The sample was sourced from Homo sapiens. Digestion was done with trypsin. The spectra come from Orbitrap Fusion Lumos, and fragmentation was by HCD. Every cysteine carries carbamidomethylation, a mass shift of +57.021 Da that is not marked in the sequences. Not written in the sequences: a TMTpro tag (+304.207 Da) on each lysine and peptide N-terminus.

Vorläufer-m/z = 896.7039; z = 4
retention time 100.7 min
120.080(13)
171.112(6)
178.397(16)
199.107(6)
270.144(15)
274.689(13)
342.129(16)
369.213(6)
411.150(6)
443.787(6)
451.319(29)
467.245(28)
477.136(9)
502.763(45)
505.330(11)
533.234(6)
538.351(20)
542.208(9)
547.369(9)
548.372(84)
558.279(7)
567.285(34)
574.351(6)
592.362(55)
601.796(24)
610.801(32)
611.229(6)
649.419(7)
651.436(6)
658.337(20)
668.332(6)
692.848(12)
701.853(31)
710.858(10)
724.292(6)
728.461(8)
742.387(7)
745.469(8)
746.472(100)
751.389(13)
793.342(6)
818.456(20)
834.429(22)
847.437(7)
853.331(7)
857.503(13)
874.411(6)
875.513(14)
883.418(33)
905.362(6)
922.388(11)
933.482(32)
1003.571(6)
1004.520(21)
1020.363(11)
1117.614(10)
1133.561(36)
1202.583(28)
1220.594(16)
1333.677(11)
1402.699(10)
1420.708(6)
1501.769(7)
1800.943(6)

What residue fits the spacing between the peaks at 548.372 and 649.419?
The difference is 101.047, which corresponds to threonine (T), residue mass 101.048.

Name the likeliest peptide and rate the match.
SLSPEDAESLSVLSVPS[Phospho]PDTANQEPTPK - 85%; SLSPEDAESLSVLSVPSPDT[Phospho]ANQEPTPK - 10%
The fragments leave the site open.

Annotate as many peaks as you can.
171.112 → internal-PT-CO
199.107 → internal-PT
274.689 → y2²⁺
342.129 → internal-PED
451.319 → y1
477.136 → internal-PS[Phospho]PD
505.330 → b2
542.208 → internal-PEDAE
548.372 → y2
574.351 → b3-H2O
592.362 → b3
649.419 → y3
728.461 → y4-H2O
742.387 → y11-H2O²⁺
746.472 → y4
751.389 → y11²⁺
818.456 → b5
834.429 → y13-H3PO4²⁺
857.503 → y5-H2O
874.411 → y13-H2O²⁺
875.513 → y5
883.418 → y13²⁺
933.482 → b6
1003.571 → y6
1004.520 → b7
1117.614 → y7
1133.561 → b8
1202.583 → b9-H2O
1220.594 → b9
1333.677 → b10
1402.699 → b11-H2O
1420.708 → b11
1501.769 → y11
1800.943 → b15-H2O